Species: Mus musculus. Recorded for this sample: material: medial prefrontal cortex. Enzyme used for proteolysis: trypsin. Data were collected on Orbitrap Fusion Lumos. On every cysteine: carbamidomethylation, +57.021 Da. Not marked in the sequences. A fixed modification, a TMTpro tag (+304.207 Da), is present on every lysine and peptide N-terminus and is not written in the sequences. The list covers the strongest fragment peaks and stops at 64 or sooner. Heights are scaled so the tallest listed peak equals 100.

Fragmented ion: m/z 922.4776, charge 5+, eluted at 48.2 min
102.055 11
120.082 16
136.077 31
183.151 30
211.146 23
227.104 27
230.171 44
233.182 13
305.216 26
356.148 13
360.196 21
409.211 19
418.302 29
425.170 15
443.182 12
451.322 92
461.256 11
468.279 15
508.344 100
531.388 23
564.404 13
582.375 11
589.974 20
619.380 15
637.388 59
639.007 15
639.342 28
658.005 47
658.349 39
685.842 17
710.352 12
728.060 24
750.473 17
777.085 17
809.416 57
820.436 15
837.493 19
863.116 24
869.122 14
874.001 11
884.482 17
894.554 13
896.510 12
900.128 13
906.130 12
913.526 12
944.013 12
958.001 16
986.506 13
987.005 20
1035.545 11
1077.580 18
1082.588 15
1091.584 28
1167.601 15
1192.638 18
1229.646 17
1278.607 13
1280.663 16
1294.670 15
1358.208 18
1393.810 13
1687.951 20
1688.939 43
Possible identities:
1. YGHGVSEEDKGFGPIFEEQPINTIYPEESLEGK (0.99)
Mass error: -0.3 ppm
Share of listed intensity explained: 62%
Stretches of unproven order: G2-G4, V5-D9, K10-G11, P14-I15, P20-Y25, P26-E28
What each peak is:
102.055 11 E immonium
120.082 16 F immonium
136.077 31 Y immonium
183.151 30 PI-CO internal
211.146 23 PI internal
227.104 27 PE internal
230.171 44 unassigned
233.182 13 unassigned
305.216 26 whole tag
356.148 13 PEE internal
360.196 21 b4 2+
409.211 19 unassigned
418.302 29 unassigned
425.170 15 unassigned
443.182 12 PEES internal
451.322 92 y1
461.256 11 unassigned
468.279 15 b1
508.344 100 y2
531.388 23 unassigned
564.404 13 unassigned
582.375 11 unassigned
589.974 20 b11 3+
619.380 15 y3-H2O
637.388 59 y3
639.007 15 b12 3+
639.342 28 b12 3+ isotope
658.005 47 b13 3+
658.349 39 unassigned
685.842 17 unassigned
710.352 12 unassigned
728.060 24 b15 3+
750.473 17 y4
777.085 17 b16 3+
809.416 57 unassigned
820.436 15 unassigned
837.493 19 y5
863.116 24 b18 3+
869.122 14 unassigned
874.001 11 unassigned
884.482 17 b11 2+
894.554 13 unassigned
896.510 12 unassigned
900.128 13 unassigned
906.130 12 unassigned
913.526 12 unassigned
944.013 12 unassigned
958.001 16 b12 2+
986.506 13 b13 2+
987.005 20 b13 2+ isotope
1035.545 11 unassigned
1077.580 18 y7-H2O
1082.588 15 b15-H2O 2+
1091.584 28 b15 2+
1167.601 15 unassigned
1192.638 18 y8
1229.646 17 b17 2+
1278.607 13 b9
1280.663 16 unassigned
1294.670 15 unassigned
1358.208 18 b19 2+
1393.810 13 unassigned
1687.951 20 unassigned
1688.939 43 unassigned